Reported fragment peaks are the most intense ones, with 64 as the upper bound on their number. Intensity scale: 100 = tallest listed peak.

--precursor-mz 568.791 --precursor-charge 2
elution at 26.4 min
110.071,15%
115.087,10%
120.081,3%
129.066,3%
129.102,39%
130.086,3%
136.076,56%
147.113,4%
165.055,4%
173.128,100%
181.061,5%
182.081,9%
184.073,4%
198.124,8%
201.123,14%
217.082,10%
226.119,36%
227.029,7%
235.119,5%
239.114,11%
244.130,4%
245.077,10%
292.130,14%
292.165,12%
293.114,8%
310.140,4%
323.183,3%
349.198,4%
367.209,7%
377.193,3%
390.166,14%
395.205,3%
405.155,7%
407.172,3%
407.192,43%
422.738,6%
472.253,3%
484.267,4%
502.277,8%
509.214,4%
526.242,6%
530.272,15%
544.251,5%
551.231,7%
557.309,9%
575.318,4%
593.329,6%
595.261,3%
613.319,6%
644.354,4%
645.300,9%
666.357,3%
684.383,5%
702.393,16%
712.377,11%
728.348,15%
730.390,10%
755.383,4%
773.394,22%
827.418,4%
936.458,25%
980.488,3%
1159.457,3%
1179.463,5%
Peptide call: SLYKTHPQY
Conf.: near certain, 99%
Share of listed intensity explained: 69% | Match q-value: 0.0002
Assigned peaks:
110.071,15% [imm. H]
115.087,10% [none]
120.081,3% [none]
129.066,3% [none]
129.102,39% [none]
130.086,3% [none]
136.076,56% [imm. Y]
147.113,4% [none]
165.055,4% [none]
173.128,100% [a2]
181.061,5% [none]
182.081,9% [y1]
184.073,4% [none]
198.124,8% [internal PQ-CO]
201.123,14% [b2]
217.082,10% [none]
226.119,36% [internal PQ]
227.029,7% [none]
235.119,5% [internal HP]
239.114,11% [internal TH]
244.130,4% [none]
245.077,10% [none]
292.130,14% [y2-H2O]
292.165,12% [internal YK]
293.114,8% [y2-NH3]
310.140,4% [y2]
323.183,3% [none]
349.198,4% [internal KTH-H2O]
367.209,7% [internal KTH]
377.193,3% [none]
390.166,14% [y3-NH3]
395.205,3% [none]
405.155,7% [none]
407.172,3% [none]
407.192,43% [y3]
422.738,6% [none]
472.253,3% [none]
484.267,4% [none]
502.277,8% [none]
509.214,4% [none]
526.242,6% [y4-H2O]
530.272,15% [internal YKTH]
544.251,5% [y4]
551.231,7% [none]
557.309,9% [none]
575.318,4% [b5-H2O]
593.329,6% [b5]
595.261,3% [none]
613.319,6% [none]
644.354,4% [none]
645.300,9% [y5]
666.357,3% [none]
684.383,5% [none]
702.393,16% [a6]
712.377,11% [b6-H2O]
728.348,15% [none]
730.390,10% [b6]
755.383,4% [y6-H2O]
773.394,22% [y6]
827.418,4% [none]
936.458,25% [y7]
980.488,3% [none]
1159.457,3% [none]
1179.463,5% [none]

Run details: Sample organism: Homo sapiens. Recorded for this sample: material: lung tumor tissue; clinical group: non-small cell lung carcinoma; extract: MHC class I immunoprecipitation (W6/32), eluted peptides. Sample preparation did not include digestion with a protease. Instrument used: orbitrap.